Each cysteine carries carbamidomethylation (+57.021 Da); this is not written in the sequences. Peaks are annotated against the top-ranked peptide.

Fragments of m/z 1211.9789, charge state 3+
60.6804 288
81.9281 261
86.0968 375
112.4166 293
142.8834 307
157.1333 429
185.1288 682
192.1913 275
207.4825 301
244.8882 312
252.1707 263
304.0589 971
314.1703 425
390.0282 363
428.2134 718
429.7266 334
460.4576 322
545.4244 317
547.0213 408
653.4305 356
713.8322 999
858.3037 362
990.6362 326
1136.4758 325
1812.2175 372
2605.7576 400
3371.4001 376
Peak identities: 185.1288 b2, 314.1703 b3, 428.2134 b4, 157.1333 a2, 86.0968 imm. L/I
Proposed sequence: LAENPNVSVLLVEAGVNNPSEITDITTPAKAMGLR [60%]
Observed mass: 3632.915 Da

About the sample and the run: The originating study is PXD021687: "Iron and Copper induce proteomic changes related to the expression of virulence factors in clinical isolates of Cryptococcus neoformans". Organism(s): Cryptococcus neoformans VNI. The sample: strain: clinical isolate 2807 (VNI); material: cytoplasmic protein extract of yeast cells; medium: minimal medium. Digest: trypsin. Recorded on Q Exactive HF.